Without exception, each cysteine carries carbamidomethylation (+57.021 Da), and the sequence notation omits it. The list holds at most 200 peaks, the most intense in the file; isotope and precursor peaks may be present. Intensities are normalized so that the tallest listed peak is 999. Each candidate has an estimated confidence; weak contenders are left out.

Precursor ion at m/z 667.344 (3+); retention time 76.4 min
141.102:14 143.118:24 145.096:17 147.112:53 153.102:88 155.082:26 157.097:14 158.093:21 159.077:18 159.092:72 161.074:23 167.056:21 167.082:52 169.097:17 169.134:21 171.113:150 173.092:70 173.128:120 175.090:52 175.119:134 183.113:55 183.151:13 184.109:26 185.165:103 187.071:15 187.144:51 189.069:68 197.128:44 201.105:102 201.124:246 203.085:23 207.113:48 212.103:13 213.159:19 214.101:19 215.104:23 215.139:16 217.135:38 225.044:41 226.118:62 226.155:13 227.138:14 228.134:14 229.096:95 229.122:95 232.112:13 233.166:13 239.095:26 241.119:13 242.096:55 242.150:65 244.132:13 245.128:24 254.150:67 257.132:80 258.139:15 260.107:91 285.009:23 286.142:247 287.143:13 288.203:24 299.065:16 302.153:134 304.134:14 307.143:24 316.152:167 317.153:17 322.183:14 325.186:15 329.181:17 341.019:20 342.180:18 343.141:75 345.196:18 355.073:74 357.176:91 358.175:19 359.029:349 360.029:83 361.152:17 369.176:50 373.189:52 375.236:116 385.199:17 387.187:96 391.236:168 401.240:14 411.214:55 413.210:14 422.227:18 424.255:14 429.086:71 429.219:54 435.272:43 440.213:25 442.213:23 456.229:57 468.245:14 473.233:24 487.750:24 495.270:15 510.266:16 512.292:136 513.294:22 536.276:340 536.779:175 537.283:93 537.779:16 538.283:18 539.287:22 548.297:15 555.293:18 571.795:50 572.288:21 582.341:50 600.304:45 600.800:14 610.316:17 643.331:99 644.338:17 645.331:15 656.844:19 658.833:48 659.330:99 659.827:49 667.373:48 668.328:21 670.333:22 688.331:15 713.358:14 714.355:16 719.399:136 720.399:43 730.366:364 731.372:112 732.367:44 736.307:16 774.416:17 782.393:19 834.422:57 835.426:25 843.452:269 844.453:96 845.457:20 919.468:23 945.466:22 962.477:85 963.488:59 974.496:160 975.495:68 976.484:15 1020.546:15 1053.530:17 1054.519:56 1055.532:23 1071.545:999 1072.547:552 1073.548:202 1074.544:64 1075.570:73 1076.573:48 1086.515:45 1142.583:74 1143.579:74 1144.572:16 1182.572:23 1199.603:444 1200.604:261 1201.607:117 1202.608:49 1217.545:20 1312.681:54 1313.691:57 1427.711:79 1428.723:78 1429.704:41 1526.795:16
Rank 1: LGMATVDIGAPMLSMHSIR [0.99]
Calculated monoisotopic mass: 1999.0053 Da
Matched intensity: 67%
Bonds covered: 17 of 18
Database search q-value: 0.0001
From protein: Aspartyl aminopeptidase (DPMN_074403, A0A9D3YJQ0)
Protein positions: 421-439
Protein's organism: Dreissena polymorpha
Precursor neutral mass: 1999.010 Da
Order not fixed by the main ion series: L1-G2
Ion assignments:
m/z 175.119: y1+
m/z 288.203: y2+
m/z 375.236: y3+
m/z 512.292: y4+
m/z 643.331: y5+
m/z 730.366: y6+
m/z 843.452: y7+
m/z 422.227: y7++
m/z 974.496: y8+
m/z 487.750: y8++
m/z 1071.545: y9+
m/z 536.276: y9++
m/z 1142.583: y10+
m/z 571.795: y10++
m/z 1199.603: y11+
m/z 600.304: y11++
m/z 1312.681: y12+
m/z 656.844: y12++
m/z 1427.711: y13+
m/z 714.355: y13++
m/z 1526.795: y14+
m/z 171.113: b2+
m/z 302.153: b3+
m/z 373.189: b4+
m/z 688.331: b7+
m/z 158.093: y1-NH3+
m/z 495.270: y4-NH3+
m/z 357.176: y6-NH3++
m/z 1053.530: y9-H2O+
m/z 1054.519: y9-NH3+
m/z 1182.572: y11-NH3+
m/z 153.102: b2-H2O+
m/z 456.229: b5-H2O+
m/z 555.293: b6-H2O+
m/z 143.118: a2+
m/z 345.196: a4+
m/z 141.102: internal-AP-CO
m/z 145.096: internal-AT-CO
m/z 155.082: internal-AT-H2O
m/z 161.074: internal-GM-CO
m/z 169.097: internal-AP
m/z 173.092: internal-AT
m/z 173.128: internal-TV-CO
m/z 175.090: internal-MA-CO
m/z 183.113: internal-TV-H2O
m/z 189.069: internal-GM
m/z 201.124: internal-TV
m/z 203.085: internal-MA
m/z 215.104: internal-VD
m/z 226.118: internal-GAP
m/z 242.150: internal-IGA
m/z 260.107: internal-GMA
m/z 286.142: internal-DIG
m/z 304.134: internal-MAT
m/z 316.152: internal-TVD
m/z 361.152: internal-GMAT
m/z 387.187: internal-ATVD
m/z 429.219: internal-PMLS
m/z 287.143: internal-DIG M+1
m/z 317.153: internal-TVD M+1
m/z 513.294: y4+ M+1
m/z 536.779: y9++ M+1
m/z 537.283: y9++ M+2
m/z 600.800: y11++ M+1
m/z 644.338: y5+ M+1
m/z 731.372: y6+ M+1
m/z 844.453: y7+ M+1
m/z 845.457: y7+ M+2
m/z 975.495: y8+ M+1
m/z 1055.532: y9-NH3+ M+1
m/z 1072.547: y9+ M+1
m/z 1073.548: y9+ M+2
m/z 1074.544: y9+ M+3
m/z 1143.579: y10+ M+1
m/z 1144.572: y10+ M+2
m/z 1200.604: y11+ M+1
m/z 1201.607: y11+ M+2
m/z 1202.608: y11+ M+3
m/z 1313.691: y12+ M+1
m/z 1428.723: y13+ M+1

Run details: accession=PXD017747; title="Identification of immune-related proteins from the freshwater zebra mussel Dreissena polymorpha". Taxonomy: Dreissena polymorpha. The protease here was trypsin. Instrument: Q Exactive HF.